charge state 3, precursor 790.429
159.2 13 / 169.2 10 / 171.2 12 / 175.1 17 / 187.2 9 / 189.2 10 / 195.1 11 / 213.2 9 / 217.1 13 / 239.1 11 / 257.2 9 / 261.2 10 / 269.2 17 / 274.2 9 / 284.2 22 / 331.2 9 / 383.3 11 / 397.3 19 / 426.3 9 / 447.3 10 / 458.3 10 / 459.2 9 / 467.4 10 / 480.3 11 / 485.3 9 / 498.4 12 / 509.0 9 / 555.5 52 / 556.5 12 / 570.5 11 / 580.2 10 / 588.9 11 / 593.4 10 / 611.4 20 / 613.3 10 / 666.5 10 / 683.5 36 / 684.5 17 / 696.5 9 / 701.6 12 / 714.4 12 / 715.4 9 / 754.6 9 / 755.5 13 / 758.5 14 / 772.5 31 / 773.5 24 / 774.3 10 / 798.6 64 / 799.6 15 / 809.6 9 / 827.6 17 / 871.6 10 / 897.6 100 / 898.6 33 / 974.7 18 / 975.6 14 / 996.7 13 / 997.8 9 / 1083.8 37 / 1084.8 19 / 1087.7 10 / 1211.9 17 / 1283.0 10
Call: TDPADLTLFLAQSVVDQPALVR
How sure: 99%
Other contenders: -
Modifications: none
Monoisotopic mass: 2368.2638 Da
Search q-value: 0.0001
Protein's organism: Deinococcus radiodurans
Measured neutral mass: 2368.265 Da
Order not fixed by the main ion series: T1-D2, P3-L6, A19-L20
Assignments:
159.2 13 ? / 169.2 10 ? / 171.2 12 ? / 175.1 17 y1 / 187.2 9 ? / 189.2 10 a2 / 195.1 11 ? / 213.2 9 ? / 217.1 13 b2 / 239.1 11 ? / 257.2 9 y2-NH3 / 261.2 10 ? / 269.2 17 ? / 274.2 9 y2 / 284.2 22 ? / 331.2 9 ? / 383.3 11 ? / 397.3 19 ? / 426.3 9 ? / 447.3 10 ? / 458.3 10 y4 / 459.2 9 ? / 467.4 10 ? / 480.3 11 ? / 485.3 9 ? / 498.4 12 ? / 509.0 9 ? / 555.5 52 y5 / 556.5 12 y5 iso1 / 570.5 11 ? / 580.2 10 b11++ / 588.9 11 ? / 593.4 10 ? / 611.4 20 ? / 613.3 10 b6 / 666.5 10 y6-NH3 / 683.5 36 y6 / 684.5 17 y6 iso1 / 696.5 9 b7-H2O / 701.6 12 ? / 714.4 12 b7 / 715.4 9 ? / 754.6 9 ? / 755.5 13 ? / 758.5 14 ? / 772.5 31 ? / 773.5 24 ? / 774.3 10 ? / 798.6 64 y7 / 799.6 15 y7 iso1 / 809.6 9 b8-H2O / 827.6 17 b8 / 871.6 10 ? / 897.6 100 y8 / 898.6 33 y8 iso1 / 974.7 18 b9 / 975.6 14 b9 iso1 / 996.7 13 y9 / 997.8 9 y9 iso1 / 1083.8 37 y10 / 1084.8 19 y10 iso1 / 1087.7 10 b10 / 1211.9 17 y11 / 1283.0 10 y12

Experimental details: Proteins were subjected to digestion with trypsin. Peptide fragmentation: HCD. Fragments were measured at unit resolution, so match them within 0.5 m/z.